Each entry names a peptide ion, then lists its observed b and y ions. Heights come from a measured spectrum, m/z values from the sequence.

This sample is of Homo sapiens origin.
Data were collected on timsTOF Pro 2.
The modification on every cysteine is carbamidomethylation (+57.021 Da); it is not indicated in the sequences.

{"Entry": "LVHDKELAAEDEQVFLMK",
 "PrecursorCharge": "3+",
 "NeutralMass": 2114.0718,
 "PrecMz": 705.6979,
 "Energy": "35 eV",
 "mz": [213.160,278.153,350.219,383.220,391.237,447.741,453.756,465.246,489.274,538.306,553.796,569.776,593.341,605.295,611.309,637.374,675.830,722.383,739.860,765.433,789.394,835.467,862.928,883.438,894.475,906.504,919.470,951.967,977.541,1009.502,1106.584,1138.545,1209.582,1221.611,1280.619,1350.654,1478.712,1650.841],
 "intensity": [20,58,34,75,45,9,79,10,91,83,34,17,52,42,37,48,40,60,30,33,38,30,73,19,9,9,19,100,8,9,20,33,35,30,18,9,9,17],
 "annotation": ["b2","y2","b3","y6++","y3","y7++","b8++","b4","b9++","y4","b10++","y9++","b5","y10++","b11++","y5","b12++","b6","b13++","y6","b14++","b7","b15++","y15++","y7","b8","b16++","y16++","b9","y8","b10","y9","y10","b11","y11","b12","b13","y14"]}

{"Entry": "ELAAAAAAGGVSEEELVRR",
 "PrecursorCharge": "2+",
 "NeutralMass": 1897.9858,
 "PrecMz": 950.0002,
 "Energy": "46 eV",
 "mz": [456.245,598.320,669.357,672.415,726.378,801.458,930.500,1017.532,1173.622,1301.681,1372.718],
 "intensity": [32,100,80,77,55,14,46,70,14,52,45],
 "annotation": ["b5","b7","b8","y5","b9","y6","y7","y8","y10","y12","y13"]}

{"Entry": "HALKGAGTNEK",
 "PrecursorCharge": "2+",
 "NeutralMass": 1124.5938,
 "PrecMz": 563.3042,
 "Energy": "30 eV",
 "mz": [209.103,276.155,322.187,390.198,578.341,619.305,635.362,676.326,804.421,850.453,917.505,979.496,988.542],
 "intensity": [100,36,77,27,29,53,44,69,64,70,18,78,58],
 "annotation": ["b2","y2","b3","y3","b6","y6","b7","y7","y8","b9","y9","b10","y10"]}

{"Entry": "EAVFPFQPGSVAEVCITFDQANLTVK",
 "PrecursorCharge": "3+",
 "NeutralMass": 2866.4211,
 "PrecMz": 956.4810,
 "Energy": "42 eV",
 "mz": [201.087,246.181,300.155,347.229,387.229,447.224,460.313,518.277,544.277,568.801,574.356,625.343,645.393,691.345,705.358,773.452,819.404,819.414,888.479,916.456,973.478,1025.020,1035.547,1060.510,1089.049,1136.595,1159.578,1162.583,1211.110,1230.615,1249.679,1284.644,1359.658,1409.709,1458.726,1508.778,1618.757,1637.820],
 "intensity": [46,23,56,81,22,73,57,20,28,14,100,3,60,23,33,34,82,55,90,5,20,62,95,3,3,99,21,16,33,20,67,3,23,55,21,15,8,14],
 "annotation": ["b2","y2","b3","y3","y7++","b4","y4","y9++","b5","y10++","y5","y11++","y6","b6","y12++","y7","b7","y14++","y8","b8","b9","y19++","y9","b10","y20++","y10","b11","y21++","y22++","b12","y11","y23++","b13","y12","b14","y13","b15","y14"]}

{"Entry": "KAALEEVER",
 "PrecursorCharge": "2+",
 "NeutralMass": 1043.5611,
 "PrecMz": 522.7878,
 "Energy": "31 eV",
 "mz": [271.176,304.162,384.261,403.230,532.273,642.346,661.315,741.414,774.399,845.436,916.473],
 "intensity": [13,4,3,20,39,29,47,12,83,34,100],
 "annotation": ["b3","y2","b4","y3","y4","b6","y5","b7","y6","y7","y8"]}

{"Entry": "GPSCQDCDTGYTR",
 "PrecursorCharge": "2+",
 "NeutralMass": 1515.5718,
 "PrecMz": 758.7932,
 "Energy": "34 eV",
 "mz": [242.114,276.167,402.144,439.230,496.251,530.203,597.299,645.230,712.326,805.260,872.357,920.287,987.384,1021.335,1078.356,1115.442,1241.420,1275.473,1342.467,1362.505],
 "intensity": [12,51,12,49,93,26,100,47,16,39,43,24,43,12,12,12,12,23,13,29],
 "annotation": ["b3","y2","b4","y3","y4","b5","y5","b6","y6","b7","y7","b8","y8","b9","b10","y9","b11","y10","b12","y11"]}

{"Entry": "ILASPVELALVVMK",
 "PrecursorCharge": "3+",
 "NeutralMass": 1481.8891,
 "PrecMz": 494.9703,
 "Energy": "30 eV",
 "mz": [278.153,298.213,377.222,482.297,589.374,660.411,773.495],
 "intensity": [100,21,66,68,76,35,37],
 "annotation": ["y2","b3","y3","b5","y5","y6","y7"]}